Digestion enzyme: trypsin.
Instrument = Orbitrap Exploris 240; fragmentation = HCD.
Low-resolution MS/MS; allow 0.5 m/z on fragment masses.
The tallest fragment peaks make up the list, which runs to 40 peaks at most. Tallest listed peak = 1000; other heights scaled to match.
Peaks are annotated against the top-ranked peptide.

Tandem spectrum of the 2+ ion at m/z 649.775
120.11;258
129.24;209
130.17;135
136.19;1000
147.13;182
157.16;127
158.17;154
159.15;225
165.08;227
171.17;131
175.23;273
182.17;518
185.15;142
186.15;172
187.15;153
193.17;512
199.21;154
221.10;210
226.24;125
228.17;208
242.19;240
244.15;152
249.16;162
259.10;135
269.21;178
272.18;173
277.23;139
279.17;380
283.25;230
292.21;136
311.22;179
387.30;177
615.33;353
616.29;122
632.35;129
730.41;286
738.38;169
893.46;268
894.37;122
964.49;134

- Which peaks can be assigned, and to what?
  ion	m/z
y1 +R	175.23
y4 +YYN	615.33
y5 +D	730.41
y6 +Y	893.46
y7 +A	964.49
b2 +GY	221.10
y1-H2O	157.16
y1-NH3	158.17
y2-NH3	272.18
a2	193.17
imm. Y	136.19
y4 iso1	616.29
y6 iso1	894.37

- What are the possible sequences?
  GYNAYDYYNR
Reliability: very high

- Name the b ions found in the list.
  b2.

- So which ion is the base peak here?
  The signal at m/z 136.19 corresponds to imm. Y, namely the immonium ion of tyrosine.